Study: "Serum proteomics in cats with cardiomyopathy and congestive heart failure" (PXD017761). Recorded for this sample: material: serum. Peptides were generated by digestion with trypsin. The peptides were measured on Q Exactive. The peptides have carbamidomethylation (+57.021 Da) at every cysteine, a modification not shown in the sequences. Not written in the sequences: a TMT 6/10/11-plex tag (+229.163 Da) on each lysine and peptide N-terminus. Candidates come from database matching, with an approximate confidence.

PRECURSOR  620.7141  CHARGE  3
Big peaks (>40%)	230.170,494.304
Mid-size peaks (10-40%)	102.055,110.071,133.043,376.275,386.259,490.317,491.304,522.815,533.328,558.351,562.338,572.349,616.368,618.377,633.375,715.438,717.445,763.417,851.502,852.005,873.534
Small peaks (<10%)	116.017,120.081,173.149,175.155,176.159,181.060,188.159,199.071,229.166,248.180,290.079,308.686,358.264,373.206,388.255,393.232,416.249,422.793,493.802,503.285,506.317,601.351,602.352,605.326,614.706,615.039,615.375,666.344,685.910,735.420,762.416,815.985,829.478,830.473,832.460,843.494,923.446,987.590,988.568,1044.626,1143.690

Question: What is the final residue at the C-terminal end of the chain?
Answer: Lysine, K.

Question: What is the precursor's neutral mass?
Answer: Evaluating 3 × (m/z − 1.00728) gives 1859.120 Da.

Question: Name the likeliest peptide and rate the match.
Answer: WKVDGVVQNK
Assignment confidence: confident, 99%

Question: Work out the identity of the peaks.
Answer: 230.170 -> intact tag; 494.304 -> b4++; 376.275 -> y1; 572.349 -> b6++; 618.377 -> y3; 873.534 -> y6; 522.815 -> b5++; 490.317 -> y2; 717.445 -> y4; 615.375 -> prec-NH3+++ isotope; 988.568 -> y7; 601.351 -> y3-NH3; 416.249 -> b1; 615.039 -> prec-NH3+++; 685.910 -> b8++; 1044.626 -> b5; 1143.690 -> b6; 358.264 -> y1-H2O; 388.255 -> a1; 614.706 -> prec-H2O+++

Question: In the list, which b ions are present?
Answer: b1, b4, b5, b6 and b8.

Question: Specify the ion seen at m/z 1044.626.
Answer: The peak at m/z 1044.626 comes from b5, that is, the first 5 residues (WKVDG), charge 1+.